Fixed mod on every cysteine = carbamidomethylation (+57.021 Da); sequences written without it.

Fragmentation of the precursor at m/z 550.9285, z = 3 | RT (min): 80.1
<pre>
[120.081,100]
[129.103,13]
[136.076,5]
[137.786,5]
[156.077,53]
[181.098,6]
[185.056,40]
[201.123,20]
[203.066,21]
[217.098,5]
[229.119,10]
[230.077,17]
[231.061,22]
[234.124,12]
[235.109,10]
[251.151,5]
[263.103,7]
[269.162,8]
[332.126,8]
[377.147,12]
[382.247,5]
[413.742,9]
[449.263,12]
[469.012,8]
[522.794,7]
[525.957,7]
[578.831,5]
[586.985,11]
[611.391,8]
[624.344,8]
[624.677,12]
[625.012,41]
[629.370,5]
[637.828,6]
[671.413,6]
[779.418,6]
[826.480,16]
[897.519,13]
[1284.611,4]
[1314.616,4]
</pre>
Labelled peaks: y1 at 156.08, y2 at 269.16, y3 at 382.25, y5 at 611.39, y7 at 826.48, y7++ at 413.74, y8 at 897.52, y8++ at 449.26, y9++ at 522.79, b2 at 231.06, y2-H2O at 251.15, a2 at 203.07, DN internal at 230.08, DF-CO internal at 235.11, DF internal at 263.10, FDN internal at 377.15, imm F at 120.08
Possible identities: {"DDFDNFASQTKLLH": "99%"}
Precursor error: -3.0 ppm
Intensity explained: 57%
Backbone bonds with an ion: 8 of 13
Taxon: Trichoplusia ni
Precursor neutral mass: 1649.764 Da

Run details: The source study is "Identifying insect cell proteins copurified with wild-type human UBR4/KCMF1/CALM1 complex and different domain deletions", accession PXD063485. The sample was prepared from Trichoplusia ni. Sample conditions: strain: High Five cells; material: purified recombinant human UBR4/KCMF1/CALM1 complex with copurified insect proteins; extract: HisTrap affinity and size-exclusion purification. Cleavage enzyme: Asp-N. The instrument in this experiment was Orbitrap Exploris 480; ions were fragmented by HCD.